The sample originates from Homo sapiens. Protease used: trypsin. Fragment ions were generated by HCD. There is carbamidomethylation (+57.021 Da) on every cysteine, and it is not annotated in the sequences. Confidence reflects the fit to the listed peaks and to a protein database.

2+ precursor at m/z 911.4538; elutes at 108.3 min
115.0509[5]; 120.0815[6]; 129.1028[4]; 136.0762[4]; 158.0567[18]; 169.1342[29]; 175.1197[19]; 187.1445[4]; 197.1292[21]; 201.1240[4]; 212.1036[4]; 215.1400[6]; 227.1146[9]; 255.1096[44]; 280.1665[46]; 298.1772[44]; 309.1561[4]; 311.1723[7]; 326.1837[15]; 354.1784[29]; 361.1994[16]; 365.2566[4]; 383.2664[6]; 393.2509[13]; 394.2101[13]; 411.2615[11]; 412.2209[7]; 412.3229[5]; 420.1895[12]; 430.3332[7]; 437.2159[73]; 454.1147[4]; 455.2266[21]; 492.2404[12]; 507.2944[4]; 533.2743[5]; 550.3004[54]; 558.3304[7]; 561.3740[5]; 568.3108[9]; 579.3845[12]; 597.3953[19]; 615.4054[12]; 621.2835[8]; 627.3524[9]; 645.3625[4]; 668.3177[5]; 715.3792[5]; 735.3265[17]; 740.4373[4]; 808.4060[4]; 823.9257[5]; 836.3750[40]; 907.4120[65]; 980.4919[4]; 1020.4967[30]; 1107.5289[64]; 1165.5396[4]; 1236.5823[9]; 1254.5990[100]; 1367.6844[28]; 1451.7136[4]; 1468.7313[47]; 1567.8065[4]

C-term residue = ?
That is arginine (R).

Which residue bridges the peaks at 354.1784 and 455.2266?
The spacing comes out at 101.0482. That corresponds to threonine (T), residue mass 101.0477.

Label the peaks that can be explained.
175.1197 [y1], 361.1994 [y2], 492.2404 [y3], 621.2835 [y4], 735.3265 [y5], 836.3750 [y6], 907.4120 [y7], 1020.4967 [y8], 1107.5289 [y9], 1254.5990 [y10], 1367.6844 [y11], 1468.7313 [y12], 1567.8065 [y13], 158.0567 [b1], 255.1096 [b2], 354.1784 [b3], 455.2266 [b4], 568.3108 [b5], 715.3792 [b6], 1236.5823 [y10-H2O], 1451.7136 [y12-NH3], 823.9257 [y14-H2O++], 437.2159 [b4-H2O], 550.3004 [b5-H2O], 227.1146 [a2], 326.1837 [a3], 169.1342 [int PV-CO], 187.1445 [int TI-CO], 197.1292 [int PV], 201.1240 [int VT], 215.1400 [int TI], 280.1665 [int PVT-H2O], 298.1772 [int PVT], 411.2615 [int PVTI], 558.3304 [int PVTIF], 645.3625 [int PVTIFS], 120.0815 [Imm-F]

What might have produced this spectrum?
[+43.0058]-NPVTIFSLATNEMWR 99%

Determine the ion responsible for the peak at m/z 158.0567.
For m/z 158.0567, the assignment is b1: the first residue (N), charge 1+.